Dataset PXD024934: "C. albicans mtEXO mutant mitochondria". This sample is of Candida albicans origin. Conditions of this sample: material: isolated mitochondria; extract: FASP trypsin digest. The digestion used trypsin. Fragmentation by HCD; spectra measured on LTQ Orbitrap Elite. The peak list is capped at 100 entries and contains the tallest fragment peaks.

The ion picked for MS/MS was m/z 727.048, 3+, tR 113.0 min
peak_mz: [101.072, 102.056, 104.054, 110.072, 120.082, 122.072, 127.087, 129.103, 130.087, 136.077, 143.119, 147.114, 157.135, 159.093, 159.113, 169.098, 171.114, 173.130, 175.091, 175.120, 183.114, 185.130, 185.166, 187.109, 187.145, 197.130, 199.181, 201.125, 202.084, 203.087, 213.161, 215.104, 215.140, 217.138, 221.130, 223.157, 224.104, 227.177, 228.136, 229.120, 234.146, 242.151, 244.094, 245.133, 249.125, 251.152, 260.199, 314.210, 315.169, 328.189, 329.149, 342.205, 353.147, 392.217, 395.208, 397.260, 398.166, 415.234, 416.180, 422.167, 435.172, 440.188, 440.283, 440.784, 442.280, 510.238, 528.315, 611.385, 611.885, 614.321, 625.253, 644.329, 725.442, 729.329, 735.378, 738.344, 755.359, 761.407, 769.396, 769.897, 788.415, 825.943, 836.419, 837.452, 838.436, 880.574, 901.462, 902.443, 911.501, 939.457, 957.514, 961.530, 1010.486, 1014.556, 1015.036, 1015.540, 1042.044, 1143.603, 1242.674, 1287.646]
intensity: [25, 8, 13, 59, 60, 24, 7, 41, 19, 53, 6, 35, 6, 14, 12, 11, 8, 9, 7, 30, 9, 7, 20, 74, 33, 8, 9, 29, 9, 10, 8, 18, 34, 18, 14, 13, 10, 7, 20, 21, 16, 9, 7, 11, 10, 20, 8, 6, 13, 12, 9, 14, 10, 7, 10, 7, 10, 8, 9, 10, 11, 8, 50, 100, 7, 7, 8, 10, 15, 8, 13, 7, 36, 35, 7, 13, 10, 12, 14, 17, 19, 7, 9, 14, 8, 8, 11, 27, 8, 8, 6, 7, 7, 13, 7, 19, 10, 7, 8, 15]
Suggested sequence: DVNSLIHIGAVSHTMQELSK
Est. probability: 0.99
Modified residues: none; Chemical formula: C93H155N27O31S; Calculated mass: 2178.1103 Da; Share of listed intensity explained: 31%; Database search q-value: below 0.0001; From protein: ESCRT-III subunit protein (VPS24, A0A1D8PG90); Position in protein: 114-133; Stretches of unproven order: D1-V2, H7-I8, G9-H13, Q16-L18
Peak assignments:
Q immonium	101.072
E immonium	102.056
M immonium	104.054
H immonium	110.072
y1-18	129.103
y1-17	130.087
y1	147.114
a2	187.109
b2	215.104
int GAV	228.136
y2	234.146
int IGA	242.151
int SLI	314.210
int NSL	315.169
b3	329.149
int AVSH	395.208
b4-18	398.166
b4	416.180
y12^2	644.329
y6	735.378
b7-18	761.407
y14^2	769.396
y14^2 iso1	769.897
b15^2	788.415
y15^2	825.943
y7	836.419
y12	1287.646